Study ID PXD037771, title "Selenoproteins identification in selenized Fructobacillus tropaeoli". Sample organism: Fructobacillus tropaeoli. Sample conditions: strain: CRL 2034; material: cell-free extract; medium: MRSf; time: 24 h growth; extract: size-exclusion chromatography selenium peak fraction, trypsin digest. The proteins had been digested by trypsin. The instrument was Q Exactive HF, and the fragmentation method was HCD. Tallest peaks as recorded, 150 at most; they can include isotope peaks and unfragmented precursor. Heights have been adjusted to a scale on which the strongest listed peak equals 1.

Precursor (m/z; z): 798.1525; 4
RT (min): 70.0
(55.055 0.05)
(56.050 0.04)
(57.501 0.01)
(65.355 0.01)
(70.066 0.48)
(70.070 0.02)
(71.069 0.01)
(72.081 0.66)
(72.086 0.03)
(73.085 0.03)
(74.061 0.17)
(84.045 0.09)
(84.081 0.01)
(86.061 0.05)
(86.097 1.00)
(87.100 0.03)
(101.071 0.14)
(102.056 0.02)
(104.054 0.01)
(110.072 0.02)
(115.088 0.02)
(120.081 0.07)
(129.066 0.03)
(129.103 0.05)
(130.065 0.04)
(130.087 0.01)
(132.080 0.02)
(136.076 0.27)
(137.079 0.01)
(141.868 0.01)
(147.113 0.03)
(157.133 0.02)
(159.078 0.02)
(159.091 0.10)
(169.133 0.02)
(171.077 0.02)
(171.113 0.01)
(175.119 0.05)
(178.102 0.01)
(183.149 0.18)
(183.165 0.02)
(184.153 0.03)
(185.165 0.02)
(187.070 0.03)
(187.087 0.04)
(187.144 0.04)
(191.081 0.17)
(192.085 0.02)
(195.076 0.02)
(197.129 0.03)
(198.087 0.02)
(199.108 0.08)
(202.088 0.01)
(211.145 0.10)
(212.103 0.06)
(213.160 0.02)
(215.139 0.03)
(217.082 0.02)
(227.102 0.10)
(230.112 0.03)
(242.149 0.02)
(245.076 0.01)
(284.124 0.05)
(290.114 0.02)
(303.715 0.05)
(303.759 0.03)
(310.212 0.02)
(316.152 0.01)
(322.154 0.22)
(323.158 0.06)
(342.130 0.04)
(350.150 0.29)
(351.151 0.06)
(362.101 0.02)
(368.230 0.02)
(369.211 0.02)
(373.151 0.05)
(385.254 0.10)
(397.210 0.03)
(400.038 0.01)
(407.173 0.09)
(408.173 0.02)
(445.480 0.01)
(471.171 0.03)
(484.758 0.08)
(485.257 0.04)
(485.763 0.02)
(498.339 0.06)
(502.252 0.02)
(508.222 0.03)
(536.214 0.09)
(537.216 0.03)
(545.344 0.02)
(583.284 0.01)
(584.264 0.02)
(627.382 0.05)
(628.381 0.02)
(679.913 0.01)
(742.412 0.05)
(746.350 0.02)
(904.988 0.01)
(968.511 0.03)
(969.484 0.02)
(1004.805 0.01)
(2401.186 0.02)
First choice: YWGEPIPVIHWEDGTQTLVPEDELPLR
How sure: fairly confident
PTMs: none; Calculated monoisotopic mass: 3188.5819 Da; Matched intensity: 82%; Backbone bonds with an ion: 10 of 26; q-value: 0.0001; From protein: Leucine--tRNA ligase (leuS, A0ABN9YPF6); Order not fixed by the main ion series: Y1-W2, P5-I6, P7-V19, P20-E21, P25-L26
Assignments: 70.066 immonium P | 71.069 immonium P 13C | 72.081 immonium V | 73.085 immonium V 13C | 74.061 immonium T | 84.045 immonium E-H2O | 86.097 immonium L/I | 87.100 immonium L/I 13C | 101.071 immonium Q | 102.056 immonium E | 110.072 immonium H | 136.076 immonium Y | 137.079 immonium Y 13C | 159.078 GT internal | 159.091 immonium W | 169.133 PV-CO internal | 175.119 y1 | 183.149 PI-CO internal | 184.153 PI-CO internal 13C | 185.165 VI-CO internal | 187.070 GE internal | 187.144 TL-CO internal | 197.129 PV internal | 199.108 EP-CO internal | 211.145 PI internal | 212.103 TQ-H2O internal | 213.160 VI internal | 215.139 TL internal | 217.082 ED-CO internal | 227.102 EP internal | 230.112 TQ internal | 245.076 ED internal | 284.124 GEP internal | 310.212 IPV internal | 322.154 a2 | 323.158 a2 13C | 342.130 PED internal | 350.150 b2 | 351.151 b2 13C | 368.230 y3-NH3 | 373.151 WGE internal | 385.254 y3 | 397.210 GEPI internal | 407.173 b3 | 408.173 b3 13C | 471.171 PEDE internal | 484.758 y8++ | 485.257 y8++ 13C | 485.763 y8++ 13C2 | 498.339 y4 | 508.222 a4 | 536.214 b4 | 537.216 b4 13C | 627.382 y5 | 628.381 y5 13C | 742.412 y6 | 746.350 b6 | 968.511 y8